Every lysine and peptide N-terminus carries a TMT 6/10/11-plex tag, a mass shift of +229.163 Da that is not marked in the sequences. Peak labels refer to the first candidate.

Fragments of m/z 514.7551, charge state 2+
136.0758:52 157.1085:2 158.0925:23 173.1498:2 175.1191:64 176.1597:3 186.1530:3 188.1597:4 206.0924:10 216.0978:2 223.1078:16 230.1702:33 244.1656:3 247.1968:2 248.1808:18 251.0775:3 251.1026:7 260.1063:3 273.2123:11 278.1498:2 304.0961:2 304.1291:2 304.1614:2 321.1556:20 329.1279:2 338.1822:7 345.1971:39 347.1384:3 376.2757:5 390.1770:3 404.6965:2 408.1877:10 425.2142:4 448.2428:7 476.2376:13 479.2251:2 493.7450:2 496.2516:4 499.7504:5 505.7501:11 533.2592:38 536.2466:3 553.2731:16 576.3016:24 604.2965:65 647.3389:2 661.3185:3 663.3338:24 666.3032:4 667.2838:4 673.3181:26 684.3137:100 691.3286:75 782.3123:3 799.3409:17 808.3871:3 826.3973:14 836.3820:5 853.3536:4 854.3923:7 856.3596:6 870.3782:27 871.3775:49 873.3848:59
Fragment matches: 175.1191 y_1 +R, 338.1822 y_2 +Y, 425.2142 y_3 +S, 496.2516 y_4 +A, 553.2731 y_5 +G, 684.3137 y_6 +M, 345.1971 b_1 +D, 476.2376 b_2 +M, 533.2592 b_3 +G, 604.2965 b_4 +A, 691.3286 b_5 +S, 854.3923 b_6 +Y, 157.1085 y_1-H2O, 158.0925 y_1-NH3, 321.1556 y_2-NH3, 408.1877 y_3-NH3, 479.2251 y_4-NH3, 536.2466 y_5-NH3, 666.3032 y_6-H2O, 667.2838 y_6-NH3, 673.3181 b_5-H2O, 836.3820 b_6-H2O, 448.2428 a_2, 576.3016 a_4, 663.3338 a_5, 826.3973 a_6, 505.7501 parent-H2O++, 216.0978 internal GAS, 223.1078 internal SY-CO, 251.1026 internal SY, 260.1063 internal MGA, 347.1384 internal MGAS, 136.0758 Y immonium, 230.1702 intact tag
Top hit: DMGASYR (very high, 99%)
Formula: C40[13C]4H70N11[15N]O14S
Error: -0.3 ppm
Explained intensity: 74%
Backbone bonds with an ion: 6 of 6
Protein match: Glutamine-dependent NAD(+) synthetase (Nadsyn, Q9VYA0)
Neutral mass: 1027.496 Da
Order taken from the database: none

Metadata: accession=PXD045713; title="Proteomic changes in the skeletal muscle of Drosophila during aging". The sample comes from Drosophila melanogaster. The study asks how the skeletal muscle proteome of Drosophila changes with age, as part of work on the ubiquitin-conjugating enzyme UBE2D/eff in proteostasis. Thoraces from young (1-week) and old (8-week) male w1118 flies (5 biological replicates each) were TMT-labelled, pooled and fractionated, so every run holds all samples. Conditions of this sample: run type: fraction series; strain: w1118; material: thorax (skeletal muscle), male; mixed conditions: age 1 week and 8 weeks; fraction: 9. The protease here was trypsin. Acquisition details: instrument Orbitrap Fusion, fragmentation HCD.